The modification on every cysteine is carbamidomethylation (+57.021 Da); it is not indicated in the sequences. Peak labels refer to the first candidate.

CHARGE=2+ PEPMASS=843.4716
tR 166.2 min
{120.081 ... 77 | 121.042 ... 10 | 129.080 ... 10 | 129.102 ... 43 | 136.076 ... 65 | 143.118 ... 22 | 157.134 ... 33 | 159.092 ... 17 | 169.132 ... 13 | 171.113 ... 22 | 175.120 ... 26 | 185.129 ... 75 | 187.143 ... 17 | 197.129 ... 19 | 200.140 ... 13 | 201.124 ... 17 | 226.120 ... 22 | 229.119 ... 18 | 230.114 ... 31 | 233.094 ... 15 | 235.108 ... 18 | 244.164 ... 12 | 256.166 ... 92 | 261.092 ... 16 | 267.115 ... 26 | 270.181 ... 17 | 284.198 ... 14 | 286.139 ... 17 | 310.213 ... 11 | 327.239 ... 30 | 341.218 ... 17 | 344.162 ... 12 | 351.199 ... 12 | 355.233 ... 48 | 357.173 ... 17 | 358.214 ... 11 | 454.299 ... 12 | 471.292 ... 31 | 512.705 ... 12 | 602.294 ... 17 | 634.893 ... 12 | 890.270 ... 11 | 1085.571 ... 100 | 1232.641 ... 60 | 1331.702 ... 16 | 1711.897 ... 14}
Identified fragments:
y1+	175.120
y9+	1085.571
y10+	1232.641
y11+	1331.702
b2+	185.129
b3+	256.166
b4+	355.233
b5+	454.299
a2+	157.134
a4+	327.239
int. AV-CO	143.118
int. AV	171.113
int. SL	201.124
int. AVV	270.181
int. LAV	284.198
imm(F)	120.081
imm(W)	159.092
Proposed peptide: ALAVVFPGSLLEQWR, 90%
Chemical formula: C80H124N20O20
Theoretical neutral mass: 1684.9301 Da
Precursor error: -0.8 ppm
Matched intensity: 56%
Cleavages seen: 6 of 14
Protein: Quinone-dependent D-lactate dehydrogenase (dld, B4ETB6)
Organism: Proteus mirabilis
Measured neutral mass: 1684.929 Da
Order not shown by the fragments: A1-L2, P7-W14

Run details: Species in the dataset: Candida albicans and Proteus mirabilis HI4320. The proteins had been digested by trypsin. Acquisition was done on Q Exactive HF.